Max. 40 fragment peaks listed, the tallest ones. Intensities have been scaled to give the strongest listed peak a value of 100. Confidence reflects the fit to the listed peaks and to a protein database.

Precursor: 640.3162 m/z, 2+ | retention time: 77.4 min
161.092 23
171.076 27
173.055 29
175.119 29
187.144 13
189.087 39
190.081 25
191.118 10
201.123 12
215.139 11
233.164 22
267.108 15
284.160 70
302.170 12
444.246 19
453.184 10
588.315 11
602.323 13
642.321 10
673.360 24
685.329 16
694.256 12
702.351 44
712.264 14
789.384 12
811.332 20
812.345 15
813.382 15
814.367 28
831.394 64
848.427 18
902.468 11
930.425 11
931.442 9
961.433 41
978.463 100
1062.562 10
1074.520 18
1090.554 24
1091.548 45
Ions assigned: {"190.08": "y2 +GN", "588.32": "y5 +RLE", "702.35": "y6 +N", "831.39": "y7 +E", "978.46": "y8 +F", "1091.55": "y9 +L", "189.09": "b2 +ST", "302.17": "b3 +L", "848.43": "b7", "1090.55": "b9 +LE", "173.06": "y2-NH3", "685.33": "y6-NH3", "813.38": "y7-H2O", "814.37": "y7-NH3", "961.43": "y8-NH3", "1074.52": "y9-NH3", "171.08": "b2-H2O", "284.16": "b3-H2O", "161.09": "a2", "1062.56": "a9", "187.14": "int TL-CO", "215.14": "int TL"}
Best candidate: STLFENRLEGN (99%)
Modified residues: none; Molecular formula: C54H86N16O20; Calculated mass: 1278.6204 Da; Mass error: -2.0 ppm; Share of listed intensity explained: 72%; Source protein: Protocatechuate 3,4-dioxygenase beta subunit (pcaH, F7IWM1); Precursor neutral mass: 1278.618 Da; Order not fixed by the main ion series: S1-T2, L8-E9, G10-N11

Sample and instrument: Species in the dataset: Alteromonas macleodii and Ruegeria pomeroyi DSS-3. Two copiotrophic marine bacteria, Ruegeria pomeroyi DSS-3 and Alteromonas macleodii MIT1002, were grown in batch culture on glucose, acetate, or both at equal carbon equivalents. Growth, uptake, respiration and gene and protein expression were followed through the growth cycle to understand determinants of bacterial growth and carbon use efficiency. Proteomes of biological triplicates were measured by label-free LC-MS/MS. Conditions of this sample: strain: DSS-3; material: cells; medium: acetate. The peptides come from proteins digested with trypsin. The mass spectrometer was Orbitrap Fusion.